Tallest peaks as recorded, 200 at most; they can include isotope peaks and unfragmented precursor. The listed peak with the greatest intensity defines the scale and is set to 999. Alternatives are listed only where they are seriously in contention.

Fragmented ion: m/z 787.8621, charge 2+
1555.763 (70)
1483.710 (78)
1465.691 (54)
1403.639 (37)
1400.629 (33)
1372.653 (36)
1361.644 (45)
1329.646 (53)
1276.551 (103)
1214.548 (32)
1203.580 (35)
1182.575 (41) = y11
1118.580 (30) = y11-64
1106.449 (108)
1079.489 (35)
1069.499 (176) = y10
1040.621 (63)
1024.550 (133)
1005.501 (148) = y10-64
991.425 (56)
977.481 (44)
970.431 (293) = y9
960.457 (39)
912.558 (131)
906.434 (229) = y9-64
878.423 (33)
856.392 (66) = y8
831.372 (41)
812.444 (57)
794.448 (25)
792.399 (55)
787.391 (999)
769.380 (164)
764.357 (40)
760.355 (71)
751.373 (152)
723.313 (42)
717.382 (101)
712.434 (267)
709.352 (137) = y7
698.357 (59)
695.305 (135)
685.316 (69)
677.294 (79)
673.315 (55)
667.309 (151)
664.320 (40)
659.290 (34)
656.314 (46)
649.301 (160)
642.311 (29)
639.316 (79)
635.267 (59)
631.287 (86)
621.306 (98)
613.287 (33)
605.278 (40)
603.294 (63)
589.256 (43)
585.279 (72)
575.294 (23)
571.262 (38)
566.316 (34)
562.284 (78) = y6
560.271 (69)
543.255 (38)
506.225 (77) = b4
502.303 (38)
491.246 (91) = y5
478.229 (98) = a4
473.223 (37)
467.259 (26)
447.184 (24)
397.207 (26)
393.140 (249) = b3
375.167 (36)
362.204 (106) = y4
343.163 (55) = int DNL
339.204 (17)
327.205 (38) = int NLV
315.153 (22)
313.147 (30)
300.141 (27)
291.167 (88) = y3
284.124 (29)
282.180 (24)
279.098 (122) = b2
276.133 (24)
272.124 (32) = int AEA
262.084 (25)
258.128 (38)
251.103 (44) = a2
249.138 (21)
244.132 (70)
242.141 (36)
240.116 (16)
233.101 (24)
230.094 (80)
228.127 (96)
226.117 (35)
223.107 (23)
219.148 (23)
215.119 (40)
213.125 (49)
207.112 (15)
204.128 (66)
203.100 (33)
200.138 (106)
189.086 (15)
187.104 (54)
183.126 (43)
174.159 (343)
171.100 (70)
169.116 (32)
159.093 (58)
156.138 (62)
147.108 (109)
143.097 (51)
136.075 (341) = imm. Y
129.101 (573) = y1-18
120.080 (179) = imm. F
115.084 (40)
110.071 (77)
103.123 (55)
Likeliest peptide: YDNLVNM(ox)FAEASGK 99%
Share of listed intensity explained: 32%
Backbone bonds with an ion: 10 of 13
Order not shown by the fragments: Y1-D2, S12-K14

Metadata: The protease here was trypsin.